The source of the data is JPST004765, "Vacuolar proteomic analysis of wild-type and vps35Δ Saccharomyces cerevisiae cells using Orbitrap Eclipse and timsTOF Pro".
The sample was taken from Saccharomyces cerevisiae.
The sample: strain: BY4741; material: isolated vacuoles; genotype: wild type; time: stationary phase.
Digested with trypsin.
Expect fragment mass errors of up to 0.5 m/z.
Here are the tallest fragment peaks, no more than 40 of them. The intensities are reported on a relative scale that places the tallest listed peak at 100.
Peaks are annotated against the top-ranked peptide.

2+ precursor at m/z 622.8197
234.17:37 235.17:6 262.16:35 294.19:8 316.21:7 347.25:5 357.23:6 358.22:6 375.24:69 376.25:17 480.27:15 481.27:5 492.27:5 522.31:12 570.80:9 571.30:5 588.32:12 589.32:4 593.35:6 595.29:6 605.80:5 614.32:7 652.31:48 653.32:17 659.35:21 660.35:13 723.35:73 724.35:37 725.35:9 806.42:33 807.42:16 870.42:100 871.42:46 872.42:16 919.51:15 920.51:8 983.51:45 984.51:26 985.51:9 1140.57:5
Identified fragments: 522.31 y4; 870.42 y7; 984.51 y8; 595.29 b5; 723.35 b6; 347.25 a3; 375.24 y3 or b3; 724.35 b6 M+1; 871.42 y7 M+1; 985.51 y8 M+1
Peptide call: LFNYGKFEVQ, probability 0.85
Modifications: none | Share of listed intensity explained: 47% | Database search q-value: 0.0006 | From protein: 1,4-alpha-glucan-branching enzyme (GLC3, P32775) | Residues: 325-334 | Measured neutral mass: 1243.625 Da | Peptide ends: one end was not made by the enzyme